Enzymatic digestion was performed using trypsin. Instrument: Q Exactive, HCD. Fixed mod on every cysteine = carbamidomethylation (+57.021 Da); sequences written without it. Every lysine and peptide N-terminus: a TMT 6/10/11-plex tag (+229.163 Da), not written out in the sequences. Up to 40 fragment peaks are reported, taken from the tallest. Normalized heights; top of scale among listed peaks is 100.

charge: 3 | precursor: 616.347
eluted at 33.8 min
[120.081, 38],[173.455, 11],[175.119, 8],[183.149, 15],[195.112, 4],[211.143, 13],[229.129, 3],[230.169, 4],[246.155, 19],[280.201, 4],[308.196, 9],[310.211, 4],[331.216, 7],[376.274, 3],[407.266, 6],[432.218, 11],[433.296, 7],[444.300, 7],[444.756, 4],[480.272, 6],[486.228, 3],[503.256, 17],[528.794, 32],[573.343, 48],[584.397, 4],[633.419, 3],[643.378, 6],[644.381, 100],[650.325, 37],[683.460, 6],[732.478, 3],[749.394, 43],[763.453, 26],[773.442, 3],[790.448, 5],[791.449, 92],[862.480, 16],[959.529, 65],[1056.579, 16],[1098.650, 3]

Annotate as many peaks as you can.
ion	m/z
y1	175.119
y2	246.155
y4	432.218
y5	503.256
y6	650.325
y7	749.394
y8	862.480
y9	959.529
y9^2	480.272
y10	1056.579
y10^2	528.794
b1	331.216
b2	444.300
b3	573.343
b4	644.381
b5	791.449
y2-NH3	229.129
y5-NH3	486.228
b5-H2O	773.442
a5	763.453
int(PI-CO)	183.149
int(PP)	195.112
int(PI)	211.143
int(PPI)	308.196
int(PIV)	310.211
int(PPIV)	407.266
imm F	120.081
whole tag	230.169

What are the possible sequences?
TIEAFPPIVFAGEAR - 0.99

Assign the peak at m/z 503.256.
At m/z 503.256 the ion is y5, which denotes the last 5 residues (AGEAR), charge 1+.

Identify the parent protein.
Phospho-2-dehydro-3-deoxyheptonate aldolase 1, chloroplastic (DHS1, P29976), residues 103 to 117 (other genes whose proteins hold it: 5).

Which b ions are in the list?
b1, b2, b3, b4 and b5.